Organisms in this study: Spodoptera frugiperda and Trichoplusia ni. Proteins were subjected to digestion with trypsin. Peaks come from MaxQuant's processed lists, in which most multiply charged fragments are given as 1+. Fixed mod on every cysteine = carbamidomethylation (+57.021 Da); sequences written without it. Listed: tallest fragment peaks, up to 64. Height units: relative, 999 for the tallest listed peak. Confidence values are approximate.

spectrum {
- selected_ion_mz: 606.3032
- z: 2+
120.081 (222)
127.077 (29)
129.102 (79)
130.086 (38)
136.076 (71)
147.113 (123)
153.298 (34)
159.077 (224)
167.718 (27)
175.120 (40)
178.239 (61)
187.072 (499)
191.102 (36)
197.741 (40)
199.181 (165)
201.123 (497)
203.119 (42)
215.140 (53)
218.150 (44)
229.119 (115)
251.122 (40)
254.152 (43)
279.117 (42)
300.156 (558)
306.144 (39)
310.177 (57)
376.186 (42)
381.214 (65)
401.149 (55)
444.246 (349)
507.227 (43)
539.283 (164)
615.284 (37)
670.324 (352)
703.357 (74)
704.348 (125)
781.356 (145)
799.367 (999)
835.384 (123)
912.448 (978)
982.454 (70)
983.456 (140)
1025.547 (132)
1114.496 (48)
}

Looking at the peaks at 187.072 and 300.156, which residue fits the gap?
gap=113.084; residue=leucine or isoleucine (L/I); residue mass=113.084

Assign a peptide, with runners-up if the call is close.
DALLEMSAAYK (prob. 0.99)

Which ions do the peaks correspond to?
y1 147.11, y2 310.18, y3 381.21, y5 539.28, y6 670.32, y7 799.37, y8 912.45, b2 187.07, b3 300.16, y1-H2O 129.10, y1-NH3 130.09, y7-H2O 781.36, a2 159.08, int AAY 306.14, immonium Y 136.08

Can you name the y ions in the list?
y1, y2, y3, y5, y6, y7 and y8.

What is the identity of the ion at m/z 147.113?
The peak at m/z 147.113 is assigned to y1, which represents the last residue (K), charge 1+.

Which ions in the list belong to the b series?
b2 and b3.

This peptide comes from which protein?
Proteasome-associated protein ECM29 homolog (LOC113495072, A0A7E5VME0, Trichoplusia ni), residues 432 to 442.